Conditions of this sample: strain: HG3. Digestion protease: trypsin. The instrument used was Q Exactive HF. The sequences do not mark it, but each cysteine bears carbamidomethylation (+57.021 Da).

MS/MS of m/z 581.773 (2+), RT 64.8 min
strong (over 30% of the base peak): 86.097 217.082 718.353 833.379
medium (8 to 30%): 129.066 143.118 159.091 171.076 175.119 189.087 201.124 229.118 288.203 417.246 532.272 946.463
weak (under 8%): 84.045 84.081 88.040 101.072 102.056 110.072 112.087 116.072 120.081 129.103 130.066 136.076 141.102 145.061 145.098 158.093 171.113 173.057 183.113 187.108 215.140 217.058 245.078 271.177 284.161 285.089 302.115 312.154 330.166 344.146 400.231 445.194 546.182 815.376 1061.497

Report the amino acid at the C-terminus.
R, arginine.

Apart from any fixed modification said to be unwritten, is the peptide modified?
The answer is no.

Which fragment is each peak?
84.045,imm E-H2O
86.097,imm L/I
88.040,imm D
102.056,imm E
112.087,imm R-NH3
158.093,y1-NH3
159.091,imm W
175.119,y1
189.087,a2
201.124,DI-CO internal
217.082,b2
229.118,DI internal
245.078,DE internal
271.177,y2-NH3
288.203,y2
302.115,DW internal
312.154,b3-H2O
330.166,b3
344.146,DID internal
417.246,y3
445.194,b4
532.272,y4
546.182,DWDE internal
718.353,y5
815.376,y6-H2O
833.379,y6
946.463,y7
1061.497,y8

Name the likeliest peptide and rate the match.
TDIDWDELR
ID confidence: near certain

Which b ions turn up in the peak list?
b2, b3 and b4.